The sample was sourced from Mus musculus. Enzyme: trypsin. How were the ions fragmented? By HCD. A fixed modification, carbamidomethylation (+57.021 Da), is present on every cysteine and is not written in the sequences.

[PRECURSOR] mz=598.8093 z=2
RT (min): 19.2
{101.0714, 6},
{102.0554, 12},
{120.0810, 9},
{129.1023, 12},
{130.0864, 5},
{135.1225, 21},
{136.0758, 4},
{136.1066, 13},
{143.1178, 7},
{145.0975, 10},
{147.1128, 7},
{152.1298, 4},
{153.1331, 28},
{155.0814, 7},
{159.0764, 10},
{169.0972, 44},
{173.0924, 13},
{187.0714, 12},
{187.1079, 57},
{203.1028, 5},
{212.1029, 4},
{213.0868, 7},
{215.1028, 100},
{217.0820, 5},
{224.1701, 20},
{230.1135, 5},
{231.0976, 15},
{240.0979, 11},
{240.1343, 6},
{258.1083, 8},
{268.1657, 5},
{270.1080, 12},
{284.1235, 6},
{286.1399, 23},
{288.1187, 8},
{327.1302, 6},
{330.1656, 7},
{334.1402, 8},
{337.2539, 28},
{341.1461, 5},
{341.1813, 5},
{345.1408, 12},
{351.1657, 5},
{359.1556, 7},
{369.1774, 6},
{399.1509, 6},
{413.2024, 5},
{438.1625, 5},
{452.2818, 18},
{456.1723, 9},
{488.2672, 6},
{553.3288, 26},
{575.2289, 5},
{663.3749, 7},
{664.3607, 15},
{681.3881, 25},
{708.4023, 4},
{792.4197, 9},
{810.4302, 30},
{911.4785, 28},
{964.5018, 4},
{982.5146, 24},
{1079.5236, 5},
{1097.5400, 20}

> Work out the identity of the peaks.
| m/z | ion |
|---|---|
| 101.07 | Imm-Q |
| 102.06 | Imm-E |
| 135.12 | y1-H2O |
| 136.11 | y1-NH3 |
| 145.10 | AT-CO internal |
| 153.13 | y1 |
| 155.08 | AT-H2O internal |
| 159.08 | DA-CO internal |
| 173.09 | AT internal |
| 187.07 | DA internal |
| 187.11 | a2 |
| 203.10 | TE-CO internal |
| 212.10 | QT-H2O internal |
| 213.09 | TE-H2O internal |
| 215.10 | b2 |
| 217.08 | TD internal |
| 224.17 | y2 |
| 230.11 | QT internal |
| 231.10 | TE internal |
| 240.10 | EQ-H2O internal |
| 258.11 | EQ internal |
| 268.17 | y5-H2O^2 |
| 270.11 | DAT-H2O internal |
| 286.14 | b3 |
| 288.12 | DAT internal |
| 327.13 | QTD-H2O internal |
| 330.17 | TDL internal |
| 337.25 | y3 |
| 341.15 | TEQ-H2O internal |
| 345.14 | QTD internal |
| 359.16 | TEQ internal |
| 369.18 | b4-H2O |
| 452.28 | y4 |
| 553.33 | y5 |
| 663.37 | y6-H2O |
| 664.36 | y6-NH3 |
| 681.39 | y6 |
| 792.42 | y7-H2O |
| 810.43 | y7 |
| 911.48 | y8 |
| 964.50 | y9-H2O |
| 982.51 | y9 |
| 1079.52 | y10-H2O |
| 1097.54 | y10 |

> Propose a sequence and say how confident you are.
VDATEQTDLAK(+6) (prob. 0.99)

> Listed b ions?
b2 and b3.

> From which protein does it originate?
Protein disulfide-isomerase A4 (Pdia4, P08003), residues 228 to 238.

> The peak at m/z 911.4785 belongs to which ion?
That peak, m/z 911.4785, is y8: the last 8 residues (TEQTDLAK), charge 1+.